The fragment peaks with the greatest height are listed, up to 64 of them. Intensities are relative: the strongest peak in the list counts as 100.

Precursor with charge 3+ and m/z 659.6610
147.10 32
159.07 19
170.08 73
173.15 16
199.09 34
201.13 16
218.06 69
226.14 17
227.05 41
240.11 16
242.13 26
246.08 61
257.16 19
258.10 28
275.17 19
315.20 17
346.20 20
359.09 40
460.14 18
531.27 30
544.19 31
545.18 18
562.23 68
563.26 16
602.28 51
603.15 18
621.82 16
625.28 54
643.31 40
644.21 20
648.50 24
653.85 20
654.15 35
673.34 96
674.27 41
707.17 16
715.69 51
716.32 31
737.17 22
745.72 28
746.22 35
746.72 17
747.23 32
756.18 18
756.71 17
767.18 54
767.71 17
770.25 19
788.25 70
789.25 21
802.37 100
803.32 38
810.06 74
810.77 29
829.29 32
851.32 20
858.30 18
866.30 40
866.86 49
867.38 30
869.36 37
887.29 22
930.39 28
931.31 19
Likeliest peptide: NMLKMEWNKEAAANAQK (0.99)
Calculated mass: 1975.9608 Da
Matched intensity: 44%
Organism: Homo sapiens
Residues whose order the peaks leave open: M5-N8
Marked peaks:
147.10 32 y1
159.07 19 immonium W
170.08 73 none
173.15 16 none
199.09 34 none
201.13 16 none
218.06 69 a2
226.14 17 none
227.05 41 none
240.11 16 none
242.13 26 none
246.08 61 b2
257.16 19 y2-H2O
258.10 28 y2-NH3
275.17 19 y2
315.20 17 none
346.20 20 y3
359.09 40 b3
460.14 18 y4
531.27 30 y5
544.19 31 none
545.18 18 none
562.23 68 none
563.26 16 none
602.28 51 y6
603.15 18 y6 isotope
621.82 16 y16(3+)
625.28 54 none
643.31 40 none
644.21 20 none
648.50 24 none
653.85 20 prec-H2O(3+)
654.15 35 none
673.34 96 y7
674.27 41 y7 isotope
707.17 16 none
715.69 51 none
716.32 31 none
737.17 22 none
745.72 28 none
746.22 35 y13(2+)
746.72 17 none
747.23 32 none
756.18 18 none
756.71 17 none
767.18 54 none
767.71 17 none
770.25 19 none
788.25 70 none
789.25 21 none
802.37 100 y8
803.32 38 y8 isotope
810.06 74 y14(2+)
810.77 29 none
829.29 32 none
851.32 20 none
858.30 18 none
866.30 40 none
866.86 49 y15(2+)
867.38 30 none
869.36 37 none
887.29 22 none
930.39 28 y9
931.31 19 y9 isotope

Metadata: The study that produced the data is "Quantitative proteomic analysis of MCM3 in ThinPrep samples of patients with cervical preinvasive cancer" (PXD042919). Origin (species): Homo sapiens. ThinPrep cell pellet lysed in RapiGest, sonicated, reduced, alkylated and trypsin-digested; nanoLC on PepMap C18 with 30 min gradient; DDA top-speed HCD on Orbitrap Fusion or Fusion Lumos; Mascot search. Sample details: material: cervical cytology cells (ThinPrep liquid-based sample); method: Orbitrap Fusion Lumos, DDA. The proteins underwent trypsin digestion. Fragments were measured at unit resolution, so match them within 0.5 m/z.